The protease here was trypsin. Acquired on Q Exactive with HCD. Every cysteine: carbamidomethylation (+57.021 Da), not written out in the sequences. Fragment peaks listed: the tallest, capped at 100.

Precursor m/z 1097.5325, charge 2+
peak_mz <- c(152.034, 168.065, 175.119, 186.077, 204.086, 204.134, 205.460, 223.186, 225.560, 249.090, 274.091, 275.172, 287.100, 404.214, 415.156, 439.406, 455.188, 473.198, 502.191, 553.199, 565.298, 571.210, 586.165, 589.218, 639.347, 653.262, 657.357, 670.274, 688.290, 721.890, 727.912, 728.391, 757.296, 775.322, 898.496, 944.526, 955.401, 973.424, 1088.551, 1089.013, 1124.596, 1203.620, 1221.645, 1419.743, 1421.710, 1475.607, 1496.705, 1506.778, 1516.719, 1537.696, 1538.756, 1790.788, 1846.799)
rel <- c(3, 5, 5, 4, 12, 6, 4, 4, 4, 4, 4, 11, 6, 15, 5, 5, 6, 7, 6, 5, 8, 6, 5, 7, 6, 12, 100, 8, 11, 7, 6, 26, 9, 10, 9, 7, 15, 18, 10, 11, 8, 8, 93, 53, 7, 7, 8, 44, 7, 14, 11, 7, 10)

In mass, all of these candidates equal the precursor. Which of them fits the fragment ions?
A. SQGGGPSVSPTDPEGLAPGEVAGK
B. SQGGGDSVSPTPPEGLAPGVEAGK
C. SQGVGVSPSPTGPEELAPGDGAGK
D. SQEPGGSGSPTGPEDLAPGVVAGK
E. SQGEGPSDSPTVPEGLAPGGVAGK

SQGGGDSVSPTPPEGLAPGVEAGK, candidate B. The b and y ions that match come to 7 for A, 16 for B, 2 for C, 2 for D and 2 for E.

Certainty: secure, 99%
Peak labels:
657.357 y7
1221.645 y13
1419.743 y15
1506.778 y16
728.391 y8
973.424 b11
955.401 b11-H2O
404.214 y4
1537.696 b17
275.172 y3
1089.013 parent-NH3++
688.290 b8
775.322 b9
898.496 y10
565.298 internal-PPEGLA
1124.596 y12
670.274 b8-H2O
1203.620 y13-H2O
589.218 b7
287.100 internal-GGGD
502.191 b6
204.134 y2
571.210 b7-H2O
639.347 y7-H2O